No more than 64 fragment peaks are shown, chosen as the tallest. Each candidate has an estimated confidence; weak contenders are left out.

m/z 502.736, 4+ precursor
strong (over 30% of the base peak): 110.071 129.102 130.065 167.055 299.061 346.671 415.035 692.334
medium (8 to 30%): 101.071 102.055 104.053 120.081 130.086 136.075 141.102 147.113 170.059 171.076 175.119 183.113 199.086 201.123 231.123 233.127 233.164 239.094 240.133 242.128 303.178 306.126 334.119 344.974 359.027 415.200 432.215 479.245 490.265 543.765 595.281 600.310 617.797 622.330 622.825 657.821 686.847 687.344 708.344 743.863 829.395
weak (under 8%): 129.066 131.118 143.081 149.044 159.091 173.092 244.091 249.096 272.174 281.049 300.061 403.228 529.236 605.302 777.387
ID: M[+15.9949]WSTATDLEKHPYEQR
Assignment confidence: high, 99%
Molecular formula: C87H130N24O29S | Monoisotopic mass: 2006.9156 Da | Explained intensity: 43% | Backbone bonds with an ion: 13 of 15 | Protein: High mobility group protein B4 (HMGB4, Q8WW32) | Residues: 130-145 | Protein's organism: Homo sapiens | Precursor neutral mass: 2006.915 Da
Peak labels: 175.119 y1, 303.178 y2, 432.215 y3, 595.281 y4, 692.334 y5, 346.671 y5^2, 829.395 y6, 415.200 y6^2, 479.245 y7^2, 543.765 y8^2, 600.310 y9^2, 657.821 y10^2, 708.344 y11^2, 743.863 y12^2, 334.119 b2, 529.236 b5-64, 306.126 a2, 101.071 immonium Q, 102.055 immonium E, 104.053 immonium M, 110.071 immonium H, 136.075 immonium Y, 159.091 immonium W

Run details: The analysed material came from Homo sapiens. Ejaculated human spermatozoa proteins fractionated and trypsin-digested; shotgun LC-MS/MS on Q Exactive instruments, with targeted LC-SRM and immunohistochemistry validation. Conditions of this sample: material: ejaculated spermatozoa. The proteins were cleaved with trypsin. Fragment ions were generated by HCD.